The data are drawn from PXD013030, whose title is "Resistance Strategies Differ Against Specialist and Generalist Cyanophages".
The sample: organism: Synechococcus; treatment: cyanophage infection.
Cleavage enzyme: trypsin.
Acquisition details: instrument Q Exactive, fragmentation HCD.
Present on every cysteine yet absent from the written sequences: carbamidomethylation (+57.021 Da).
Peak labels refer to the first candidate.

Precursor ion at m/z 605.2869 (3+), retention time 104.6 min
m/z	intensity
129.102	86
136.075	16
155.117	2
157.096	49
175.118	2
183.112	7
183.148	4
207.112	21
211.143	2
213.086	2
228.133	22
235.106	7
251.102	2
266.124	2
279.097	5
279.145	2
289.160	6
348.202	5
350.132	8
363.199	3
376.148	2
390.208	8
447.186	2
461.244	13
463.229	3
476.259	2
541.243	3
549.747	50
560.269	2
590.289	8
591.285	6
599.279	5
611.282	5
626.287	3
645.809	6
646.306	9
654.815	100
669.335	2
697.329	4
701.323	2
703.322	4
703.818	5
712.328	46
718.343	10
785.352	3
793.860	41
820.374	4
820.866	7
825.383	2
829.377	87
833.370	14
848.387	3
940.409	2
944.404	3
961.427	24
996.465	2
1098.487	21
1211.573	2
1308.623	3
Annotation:
- 129.102: a2
- 136.075: immonium Y
- 157.096: b2
- 175.118: y1
- 183.148: int. PI-CO
- 207.112: int. AY-CO
- 211.143: int. PI
- 213.086: int. DP
- 228.133: b3
- 235.106: int. AY
- 251.102: int. YD-CO
- 266.124: int. HQ
- 279.097: int. YD
- 289.160: y3
- 348.202: int. PIH
- 350.132: int. AYD
- 376.148: int. YDP
- 390.208: y4
- 447.186: int. AYDP
- 461.244: y5
- 463.229: int. DPIH
- 476.259: int. PIHQ
- 549.747: y10++
- 590.289: y6
- 591.285: int. PIHQD
- 599.279: precursor-H2O+++
- 645.809: y12-H2O++
- 646.306: y12-NH3++
- 654.815: y12++
- 701.323: y7-NH3
- 703.322: y13-H2O++
- 703.818: b13-H2O++
- 712.328: y13++
- 718.343: y7
- 785.352: y14-NH3++
- 793.860: y14++
- 820.374: b16++
- 820.866: y15-NH3++
- 829.377: y15++
- 833.370: y8
- 944.404: y9-NH3
- 961.427: y9
- 1098.487: y10
- 1211.573: y11
- 1308.623: y12
Best match: GVAYDPIHQDQEATGGR, very high
Calculated mass: 1812.8391 Da | Mass error: -0.1 ppm | Cleavages seen: 14 of 16 | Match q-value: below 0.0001 | Measured neutral mass: 1812.839 Da | Order not fixed by the main ion series: G1-V2